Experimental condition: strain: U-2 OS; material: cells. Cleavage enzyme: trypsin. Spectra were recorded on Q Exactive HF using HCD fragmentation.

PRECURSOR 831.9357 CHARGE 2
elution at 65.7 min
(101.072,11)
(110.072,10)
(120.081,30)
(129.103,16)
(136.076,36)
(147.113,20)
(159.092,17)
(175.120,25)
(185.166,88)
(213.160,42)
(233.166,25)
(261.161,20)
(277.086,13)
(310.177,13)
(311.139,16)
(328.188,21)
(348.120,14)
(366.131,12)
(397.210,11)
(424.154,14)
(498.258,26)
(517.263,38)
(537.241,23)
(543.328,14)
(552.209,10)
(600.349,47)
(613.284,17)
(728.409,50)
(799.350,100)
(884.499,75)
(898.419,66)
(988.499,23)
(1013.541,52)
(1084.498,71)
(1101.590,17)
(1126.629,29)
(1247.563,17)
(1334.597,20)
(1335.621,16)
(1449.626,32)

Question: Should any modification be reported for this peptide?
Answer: Reportable modification: yes; oxidation on M4.

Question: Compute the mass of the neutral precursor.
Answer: 1661.857 Da, where the mass equals 2 times (m/z − 1.00728).

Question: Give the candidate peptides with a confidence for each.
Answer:
- IFEM[+15.9949]LEGVQGPTAVR (confidence 0.99)

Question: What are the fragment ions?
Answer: 175.12 [y1] | 543.33 [y5] | 600.35 [y6] | 728.41 [y7] | 884.50 [y9] | 1013.54 [y10] | 1126.63 [y11] | 261.16 [b2] | 537.24 [b4] | 233.17 [a2] | 424.15 [int FEM[+15.9949]] | 101.07 [Imm-Q] | 120.08 [Imm-F]

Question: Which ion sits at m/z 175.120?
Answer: The ion y1 gives the peak at m/z 175.120; it corresponds to the last residue (R), charge 1+.

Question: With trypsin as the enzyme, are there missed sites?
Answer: Count: 0.

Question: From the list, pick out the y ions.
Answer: y1, y5, y6, y7, y9, y10 and y11.